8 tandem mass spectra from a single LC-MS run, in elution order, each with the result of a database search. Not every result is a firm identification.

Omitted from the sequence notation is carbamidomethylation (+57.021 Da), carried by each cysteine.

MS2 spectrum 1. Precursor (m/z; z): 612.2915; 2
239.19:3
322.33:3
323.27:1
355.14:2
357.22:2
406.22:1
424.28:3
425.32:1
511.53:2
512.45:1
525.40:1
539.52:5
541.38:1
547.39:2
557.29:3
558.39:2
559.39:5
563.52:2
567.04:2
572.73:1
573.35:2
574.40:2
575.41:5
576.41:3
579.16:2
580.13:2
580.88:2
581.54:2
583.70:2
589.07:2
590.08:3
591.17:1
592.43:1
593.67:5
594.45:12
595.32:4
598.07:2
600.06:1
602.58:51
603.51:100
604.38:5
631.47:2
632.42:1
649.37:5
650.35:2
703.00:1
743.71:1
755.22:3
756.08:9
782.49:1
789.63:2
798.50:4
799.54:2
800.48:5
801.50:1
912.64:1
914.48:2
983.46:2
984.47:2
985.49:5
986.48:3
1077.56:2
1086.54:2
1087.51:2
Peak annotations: no assignments
Putative peptide: none found

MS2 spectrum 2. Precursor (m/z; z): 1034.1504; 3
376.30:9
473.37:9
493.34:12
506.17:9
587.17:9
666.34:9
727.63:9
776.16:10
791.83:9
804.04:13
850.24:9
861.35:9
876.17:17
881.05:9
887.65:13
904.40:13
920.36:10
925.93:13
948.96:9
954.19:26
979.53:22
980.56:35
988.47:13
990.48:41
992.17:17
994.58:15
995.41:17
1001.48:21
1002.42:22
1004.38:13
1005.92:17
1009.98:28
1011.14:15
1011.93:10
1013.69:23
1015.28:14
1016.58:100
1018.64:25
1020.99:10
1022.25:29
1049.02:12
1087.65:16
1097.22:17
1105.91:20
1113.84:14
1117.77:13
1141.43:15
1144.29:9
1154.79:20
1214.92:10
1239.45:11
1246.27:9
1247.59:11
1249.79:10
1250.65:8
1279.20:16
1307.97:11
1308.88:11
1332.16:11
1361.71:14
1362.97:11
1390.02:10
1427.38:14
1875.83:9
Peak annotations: no assignments
Putative peptide: no reliable match

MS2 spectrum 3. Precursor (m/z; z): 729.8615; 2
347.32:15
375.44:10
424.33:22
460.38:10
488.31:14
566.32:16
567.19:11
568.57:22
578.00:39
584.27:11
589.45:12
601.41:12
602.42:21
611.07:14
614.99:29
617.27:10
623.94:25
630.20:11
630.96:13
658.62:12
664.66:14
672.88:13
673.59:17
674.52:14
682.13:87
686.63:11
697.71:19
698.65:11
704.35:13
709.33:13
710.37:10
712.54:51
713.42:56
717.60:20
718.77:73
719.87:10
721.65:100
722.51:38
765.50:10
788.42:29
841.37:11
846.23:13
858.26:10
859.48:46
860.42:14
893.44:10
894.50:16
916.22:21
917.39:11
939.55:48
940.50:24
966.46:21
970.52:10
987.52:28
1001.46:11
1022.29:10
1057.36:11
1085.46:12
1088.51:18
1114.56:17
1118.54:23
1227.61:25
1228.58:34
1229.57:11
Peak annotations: no assignments
Putative peptide: unknown

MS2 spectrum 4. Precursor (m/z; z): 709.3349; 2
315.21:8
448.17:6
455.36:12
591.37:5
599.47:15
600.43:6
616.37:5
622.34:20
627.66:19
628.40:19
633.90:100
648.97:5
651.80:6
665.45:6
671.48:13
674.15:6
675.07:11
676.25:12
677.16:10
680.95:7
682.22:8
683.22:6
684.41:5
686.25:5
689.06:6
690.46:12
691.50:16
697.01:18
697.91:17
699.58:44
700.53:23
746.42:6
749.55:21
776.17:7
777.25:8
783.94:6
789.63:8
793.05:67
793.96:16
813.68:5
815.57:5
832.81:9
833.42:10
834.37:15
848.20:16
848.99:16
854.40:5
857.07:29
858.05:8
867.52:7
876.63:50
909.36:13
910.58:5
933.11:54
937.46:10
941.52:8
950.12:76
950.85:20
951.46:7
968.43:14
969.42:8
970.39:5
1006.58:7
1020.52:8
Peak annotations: no assignments
Putative peptide: no confident match

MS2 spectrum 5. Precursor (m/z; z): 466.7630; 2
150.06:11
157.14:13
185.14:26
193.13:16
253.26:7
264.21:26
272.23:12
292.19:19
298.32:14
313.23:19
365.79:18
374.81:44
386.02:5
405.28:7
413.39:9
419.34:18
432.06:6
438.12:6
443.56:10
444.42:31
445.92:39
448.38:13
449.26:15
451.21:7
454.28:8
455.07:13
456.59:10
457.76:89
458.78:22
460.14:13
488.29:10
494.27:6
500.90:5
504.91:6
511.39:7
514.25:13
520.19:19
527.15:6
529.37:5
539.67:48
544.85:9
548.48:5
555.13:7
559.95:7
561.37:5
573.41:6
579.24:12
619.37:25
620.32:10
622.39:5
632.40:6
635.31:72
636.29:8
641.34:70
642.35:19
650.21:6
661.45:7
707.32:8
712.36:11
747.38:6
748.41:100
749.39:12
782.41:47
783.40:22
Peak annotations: 157.14 (a2+ or y1-H2O+), 185.14 (b2+), 272.23 (y2+), 298.32 (b3+), 374.81 (y6++), 413.39 (b4+), 419.34 (y3+), 457.76 (precursor-H2O++), 514.25 (b5+), 520.19 (y4+), 635.31 (y5+), 636.29 (y5+ iso1), 661.45 (b6+), 748.41 (y6+), 749.39 (y6+ iso1)
Putative peptide: ALIDTFPR
Confidence: 75%
Could also be: something else, 25%

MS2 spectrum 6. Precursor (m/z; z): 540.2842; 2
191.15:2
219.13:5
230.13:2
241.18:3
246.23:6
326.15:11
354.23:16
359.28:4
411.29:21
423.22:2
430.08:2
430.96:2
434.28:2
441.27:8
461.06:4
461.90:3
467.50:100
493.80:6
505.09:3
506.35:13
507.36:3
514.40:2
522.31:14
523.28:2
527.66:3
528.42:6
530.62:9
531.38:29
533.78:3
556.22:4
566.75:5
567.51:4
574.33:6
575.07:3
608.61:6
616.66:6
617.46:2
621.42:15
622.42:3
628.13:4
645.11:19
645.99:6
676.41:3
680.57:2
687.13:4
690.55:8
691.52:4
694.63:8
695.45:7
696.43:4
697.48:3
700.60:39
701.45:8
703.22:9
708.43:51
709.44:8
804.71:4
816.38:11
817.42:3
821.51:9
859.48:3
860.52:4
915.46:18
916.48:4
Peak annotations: 241.18 (b2-H2O+), 246.23 (y2+), 354.23 (b3-H2O+), 359.28 (y3+), 411.29 (y7++), 441.27 (b4-H2O+), 506.35 (y4+), 507.36 (y4+ iso1), 531.38 (precursor-H2O++), 556.22 (b5-H2O+), 574.33 (b5+), 621.42 (y5+), 622.42 (y5+ iso1), 708.43 (y6+), 709.44 (y6+ iso1), 816.38 (b7-H2O+), 817.42 (b7-H2O+ iso1), 821.51 (y7+), 915.46 (b8-H2O+), 916.48 (b8-H2O+ iso1)
Putative peptide: EEISDFIVK
Confidence: 95%
Monoisotopic mass: 1078.5546 Da

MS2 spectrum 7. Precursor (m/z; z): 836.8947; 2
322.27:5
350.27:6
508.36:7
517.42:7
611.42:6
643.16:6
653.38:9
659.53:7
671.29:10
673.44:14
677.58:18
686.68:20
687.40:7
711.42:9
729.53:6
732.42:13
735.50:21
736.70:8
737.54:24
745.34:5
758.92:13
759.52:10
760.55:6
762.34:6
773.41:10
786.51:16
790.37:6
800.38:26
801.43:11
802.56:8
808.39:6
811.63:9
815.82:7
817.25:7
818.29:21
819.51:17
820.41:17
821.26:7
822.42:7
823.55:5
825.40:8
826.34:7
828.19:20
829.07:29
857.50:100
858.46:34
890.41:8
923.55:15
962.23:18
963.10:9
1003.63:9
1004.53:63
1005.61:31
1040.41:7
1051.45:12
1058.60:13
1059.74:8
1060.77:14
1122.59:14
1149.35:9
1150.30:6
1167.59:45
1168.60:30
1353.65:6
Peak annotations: no assignments
Putative peptide: none found

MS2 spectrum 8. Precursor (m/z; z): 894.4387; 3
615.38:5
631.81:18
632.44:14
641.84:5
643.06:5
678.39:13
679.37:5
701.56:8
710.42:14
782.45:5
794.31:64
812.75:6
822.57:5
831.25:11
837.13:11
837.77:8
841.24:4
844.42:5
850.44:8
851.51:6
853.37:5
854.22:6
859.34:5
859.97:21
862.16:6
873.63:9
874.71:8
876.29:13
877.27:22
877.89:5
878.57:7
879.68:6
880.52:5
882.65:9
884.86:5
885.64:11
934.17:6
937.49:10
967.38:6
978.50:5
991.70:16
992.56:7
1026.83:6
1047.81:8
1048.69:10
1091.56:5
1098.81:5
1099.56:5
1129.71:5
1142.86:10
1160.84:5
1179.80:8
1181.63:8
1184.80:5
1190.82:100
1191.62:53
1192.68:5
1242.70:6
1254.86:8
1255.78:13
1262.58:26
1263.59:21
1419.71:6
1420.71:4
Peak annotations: no assignments
Putative peptide: unidentified

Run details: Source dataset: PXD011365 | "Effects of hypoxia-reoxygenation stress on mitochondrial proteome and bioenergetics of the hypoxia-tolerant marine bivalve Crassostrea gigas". Sample: Magallana gigas. Conditions of this sample: material: gill mitochondria; extract: phosphoprotein-enriched mitochondrial proteins. Cleaved with trypsin. Fragmentation: CID. Fragments were measured at unit resolution, so match them within 0.5 m/z.